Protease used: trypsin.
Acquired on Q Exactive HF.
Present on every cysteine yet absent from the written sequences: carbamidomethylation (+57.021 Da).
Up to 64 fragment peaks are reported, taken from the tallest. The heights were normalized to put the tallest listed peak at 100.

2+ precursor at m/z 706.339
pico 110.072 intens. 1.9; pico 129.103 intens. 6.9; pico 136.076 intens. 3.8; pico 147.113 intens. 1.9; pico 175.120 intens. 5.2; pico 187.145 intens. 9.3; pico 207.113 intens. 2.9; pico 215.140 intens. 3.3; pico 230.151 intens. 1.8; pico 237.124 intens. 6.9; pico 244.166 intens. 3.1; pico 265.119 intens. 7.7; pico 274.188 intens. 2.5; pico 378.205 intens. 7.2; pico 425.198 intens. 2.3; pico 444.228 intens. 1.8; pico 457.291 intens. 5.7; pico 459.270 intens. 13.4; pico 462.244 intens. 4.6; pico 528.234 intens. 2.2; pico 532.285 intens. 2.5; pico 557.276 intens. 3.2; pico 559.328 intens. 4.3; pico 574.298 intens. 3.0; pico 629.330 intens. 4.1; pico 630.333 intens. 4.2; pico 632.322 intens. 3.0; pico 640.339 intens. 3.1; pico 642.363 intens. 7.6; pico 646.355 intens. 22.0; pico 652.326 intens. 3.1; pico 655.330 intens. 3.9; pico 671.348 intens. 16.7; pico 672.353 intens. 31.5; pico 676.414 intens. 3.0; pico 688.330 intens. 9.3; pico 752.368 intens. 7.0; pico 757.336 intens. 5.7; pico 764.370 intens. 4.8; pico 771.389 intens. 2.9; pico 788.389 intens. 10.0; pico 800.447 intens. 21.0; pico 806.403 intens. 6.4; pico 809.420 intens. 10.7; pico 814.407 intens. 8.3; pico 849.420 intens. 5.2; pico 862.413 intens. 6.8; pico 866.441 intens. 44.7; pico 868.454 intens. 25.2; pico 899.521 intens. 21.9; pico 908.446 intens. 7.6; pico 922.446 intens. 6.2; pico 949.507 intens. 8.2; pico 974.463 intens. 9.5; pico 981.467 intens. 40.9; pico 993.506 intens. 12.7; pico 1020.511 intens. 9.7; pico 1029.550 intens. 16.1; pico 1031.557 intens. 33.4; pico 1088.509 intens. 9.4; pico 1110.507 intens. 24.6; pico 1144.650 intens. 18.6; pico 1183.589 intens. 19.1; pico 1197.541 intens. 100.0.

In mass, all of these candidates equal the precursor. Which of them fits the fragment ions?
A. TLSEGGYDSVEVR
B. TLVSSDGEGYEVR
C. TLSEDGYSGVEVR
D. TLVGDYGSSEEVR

C (TLSEDGYSGVEVR).

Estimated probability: 99%
Peak identities: {"imm Y": 136.076, "y1": 175.120, "a2": 187.145, "b2": 215.140, "y2": 274.188, "b5-H2O": 528.234, "y5": 559.328, "y6-NH3": 629.330, "y6": 646.355, "y7": 809.420, "y8-NH3": 849.420, "y8": 866.441, "y9": 981.467, "y10": 1110.507, "y11": 1197.541}